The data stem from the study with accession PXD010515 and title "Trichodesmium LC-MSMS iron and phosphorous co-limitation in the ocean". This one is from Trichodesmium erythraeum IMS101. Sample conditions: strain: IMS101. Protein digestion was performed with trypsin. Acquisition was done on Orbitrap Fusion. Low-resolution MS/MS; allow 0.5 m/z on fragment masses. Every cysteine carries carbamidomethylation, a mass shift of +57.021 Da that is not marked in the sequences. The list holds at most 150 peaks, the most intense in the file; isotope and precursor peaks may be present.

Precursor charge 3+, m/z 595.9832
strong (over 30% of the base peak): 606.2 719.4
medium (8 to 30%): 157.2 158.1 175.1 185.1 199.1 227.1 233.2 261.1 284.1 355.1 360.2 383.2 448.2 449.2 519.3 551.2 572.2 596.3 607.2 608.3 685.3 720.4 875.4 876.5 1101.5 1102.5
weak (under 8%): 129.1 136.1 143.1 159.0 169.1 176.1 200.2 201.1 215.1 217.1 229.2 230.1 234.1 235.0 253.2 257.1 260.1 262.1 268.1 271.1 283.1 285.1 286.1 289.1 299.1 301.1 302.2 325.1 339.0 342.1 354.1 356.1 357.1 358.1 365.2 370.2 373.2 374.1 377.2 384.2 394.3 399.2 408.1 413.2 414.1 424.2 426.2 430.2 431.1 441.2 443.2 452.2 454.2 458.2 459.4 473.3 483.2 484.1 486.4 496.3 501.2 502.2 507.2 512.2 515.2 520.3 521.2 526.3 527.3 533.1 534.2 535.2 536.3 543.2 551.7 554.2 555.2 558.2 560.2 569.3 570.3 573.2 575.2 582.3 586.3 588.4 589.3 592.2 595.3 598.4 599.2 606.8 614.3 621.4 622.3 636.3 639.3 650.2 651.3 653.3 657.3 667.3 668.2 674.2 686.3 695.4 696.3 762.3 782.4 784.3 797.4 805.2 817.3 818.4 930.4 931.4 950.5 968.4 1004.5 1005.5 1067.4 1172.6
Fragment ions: 157.2: a2+ or y1-H2O+ | 175.1: y1+ | 185.1: b2+ | 355.1: b4-H2O+ | 360.2: y7++ or y3-NH3+ | 373.2: b4+ | 377.2: y3+ | 448.2: y4+ | 449.2: y4+ iso1 | 519.3: y5+ | 520.3: y5+ iso1 | 543.2: b6+ | 551.2: y11++ | 606.2: y6+ | 614.3: b7+ | 685.3: b8+ | 686.3: b8+ iso1 | 719.4: y7+ | 720.4: y7+ iso1 | 782.4: b9+ | 818.4: y8+ | 875.4: y9+ | 876.5: y9+ iso1 | 968.4: b11+ | 1004.5: y10+ | 1005.5: y10+ iso1 | 1101.5: y11+ | 1102.5: y11+ iso1 | 1172.6: y12+
Interpretation: ALMGIGAAPEGVISAAAMR
Estimated probability: 0.99
PTMs: none
Elemental formula: C76H132N22O23S2
Error: +0.0 ppm
Matched intensity: 42%
Bonds covered: 14 of 18
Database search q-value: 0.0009
Protein's organism: Trichodesmium erythraeum
Cleavage: one end was not made by the enzyme